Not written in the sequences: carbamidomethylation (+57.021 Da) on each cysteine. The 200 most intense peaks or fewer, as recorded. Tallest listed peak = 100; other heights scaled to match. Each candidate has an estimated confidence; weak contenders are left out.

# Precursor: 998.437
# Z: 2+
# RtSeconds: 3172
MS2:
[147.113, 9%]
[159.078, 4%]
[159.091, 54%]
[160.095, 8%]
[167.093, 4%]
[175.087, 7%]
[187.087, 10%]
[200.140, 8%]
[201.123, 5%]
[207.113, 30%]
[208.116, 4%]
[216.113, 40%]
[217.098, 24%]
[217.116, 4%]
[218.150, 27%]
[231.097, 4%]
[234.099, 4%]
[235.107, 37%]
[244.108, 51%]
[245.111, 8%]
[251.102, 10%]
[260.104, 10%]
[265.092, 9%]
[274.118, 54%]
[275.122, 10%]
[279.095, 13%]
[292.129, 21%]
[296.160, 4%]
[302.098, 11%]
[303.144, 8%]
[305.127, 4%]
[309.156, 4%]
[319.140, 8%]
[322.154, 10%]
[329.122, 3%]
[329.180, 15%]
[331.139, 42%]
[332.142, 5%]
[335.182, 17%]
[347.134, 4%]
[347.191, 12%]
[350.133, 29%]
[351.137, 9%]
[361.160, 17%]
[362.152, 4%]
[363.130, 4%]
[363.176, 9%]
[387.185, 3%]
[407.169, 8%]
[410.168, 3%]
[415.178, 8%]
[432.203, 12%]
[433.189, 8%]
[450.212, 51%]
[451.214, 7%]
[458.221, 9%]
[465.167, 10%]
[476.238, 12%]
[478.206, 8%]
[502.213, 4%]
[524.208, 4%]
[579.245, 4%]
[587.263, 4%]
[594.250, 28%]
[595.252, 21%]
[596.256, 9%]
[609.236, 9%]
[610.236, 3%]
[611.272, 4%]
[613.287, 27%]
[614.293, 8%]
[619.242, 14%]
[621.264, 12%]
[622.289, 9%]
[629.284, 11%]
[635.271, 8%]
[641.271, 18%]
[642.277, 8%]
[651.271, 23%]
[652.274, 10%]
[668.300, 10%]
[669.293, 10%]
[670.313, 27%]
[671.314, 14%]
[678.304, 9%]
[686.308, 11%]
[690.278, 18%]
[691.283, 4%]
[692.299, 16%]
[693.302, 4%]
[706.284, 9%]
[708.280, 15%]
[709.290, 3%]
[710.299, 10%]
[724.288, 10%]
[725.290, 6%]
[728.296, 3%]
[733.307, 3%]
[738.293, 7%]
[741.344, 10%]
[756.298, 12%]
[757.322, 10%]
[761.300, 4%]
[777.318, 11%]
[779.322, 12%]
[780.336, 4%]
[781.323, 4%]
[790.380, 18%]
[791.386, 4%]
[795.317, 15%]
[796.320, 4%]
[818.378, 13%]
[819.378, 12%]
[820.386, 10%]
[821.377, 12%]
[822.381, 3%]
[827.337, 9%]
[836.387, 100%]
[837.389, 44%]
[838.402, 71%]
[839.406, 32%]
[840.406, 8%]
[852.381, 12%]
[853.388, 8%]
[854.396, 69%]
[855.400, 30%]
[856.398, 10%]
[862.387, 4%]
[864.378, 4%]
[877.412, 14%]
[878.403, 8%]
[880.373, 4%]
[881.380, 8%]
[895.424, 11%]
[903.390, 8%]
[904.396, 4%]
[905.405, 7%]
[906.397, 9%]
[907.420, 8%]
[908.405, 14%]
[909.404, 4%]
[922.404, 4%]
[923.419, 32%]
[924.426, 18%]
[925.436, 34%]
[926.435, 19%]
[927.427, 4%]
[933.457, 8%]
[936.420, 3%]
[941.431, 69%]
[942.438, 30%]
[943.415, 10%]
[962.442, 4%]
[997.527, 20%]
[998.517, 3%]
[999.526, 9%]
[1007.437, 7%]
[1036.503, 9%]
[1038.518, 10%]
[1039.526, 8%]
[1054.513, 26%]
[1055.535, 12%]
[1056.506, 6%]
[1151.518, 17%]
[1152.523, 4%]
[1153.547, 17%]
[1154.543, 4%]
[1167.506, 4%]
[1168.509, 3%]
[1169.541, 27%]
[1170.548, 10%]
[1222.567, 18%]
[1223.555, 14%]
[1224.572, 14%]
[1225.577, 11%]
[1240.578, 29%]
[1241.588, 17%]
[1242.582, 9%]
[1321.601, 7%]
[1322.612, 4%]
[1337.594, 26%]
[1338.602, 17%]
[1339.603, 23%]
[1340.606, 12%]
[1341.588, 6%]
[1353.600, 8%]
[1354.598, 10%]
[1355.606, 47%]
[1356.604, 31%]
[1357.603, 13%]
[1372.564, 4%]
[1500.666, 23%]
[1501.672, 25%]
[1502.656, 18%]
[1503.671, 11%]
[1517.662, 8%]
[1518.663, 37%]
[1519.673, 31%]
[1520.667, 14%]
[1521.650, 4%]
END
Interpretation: FSGWYDADLSPAGH(ox)EEAK
Conf.: 45%
Alternatives: FSGWYDADLSP(ox)AGHEEAK [20%]; other [35%]
Same sequence; the site is what is uncertain.
Precursor neutral mass: 1994.859 Da
Labelled peaks (best match): y1 147.113, y2 218.150, y3 347.191, y4 476.238, y5 629.284, y6 686.308, y8 854.396, y9 941.431, y10 1054.513, y11 1169.541, y12 1240.578, y13 1355.606, y13++ 678.304, y14 1518.663, y16++ 881.380, b2 235.107, b3 292.129, b4 478.206, b5 641.271, b6 756.298, b7 827.337, y2-H2O 200.140, y2-NH3 201.123, y3-H2O 329.180, y4-H2O 458.221, y5-H2O 611.272, y6-H2O 668.300, y8-H2O 836.387, y9-H2O 923.419, y10-H2O 1036.503, y12-H2O 1222.567, y12-NH3 1223.555, y13-H2O 1337.594, y14-H2O 1500.666, b2-H2O 217.098, b3-H2O 274.118, b6-H2O 738.293, a2 207.113, a4 450.212, internal-GW-CO 216.113, internal-GW 244.108, internal-YD-CO 251.102, internal-YD 279.095, internal-DAD 302.098, internal-SGW 331.139, internal-YDA 350.133, internal-ADLS 387.185, internal-GWY 407.169, internal-DADL 415.178, immonium W 159.091, immonium W isotope 160.095, a2 isotope 208.116, internal-GW-CO isotope 217.116, internal-GW isotope 245.111, b3-H2O isotope 275.122, internal-SGW isotope 332.142, internal-YDA isotope 351.137, a4 isotope 451.214, b5 isotope 642.277, y8-H2O isotope 837.389, y8 isotope 855.400, y8 2nd isotope 856.398, y9-H2O isotope 924.426, y9 isotope 942.438, y11 isotope 1170.548, y12 isotope 1241.588, y12 2nd isotope 1242.582, y13-H2O isotope 1338.602, y13-H2O 2nd isotope 1339.603, y13-H2O 3rd isotope 1340.606, y13 isotope 1356.604, y13 2nd isotope 1357.603, y14-H2O isotope 1501.672, y14 isotope 1519.673, y14 2nd isotope 1520.667

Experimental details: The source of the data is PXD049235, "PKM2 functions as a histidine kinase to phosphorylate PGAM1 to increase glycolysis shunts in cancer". The origin of the sample is Homo sapiens. The sample: strain: A549; material: cells; extract: PGAM1 immunoprecipitate, in-gel digest. Digested with trypsin. The instrument was Q Exactive HF, and the fragmentation method was HCD.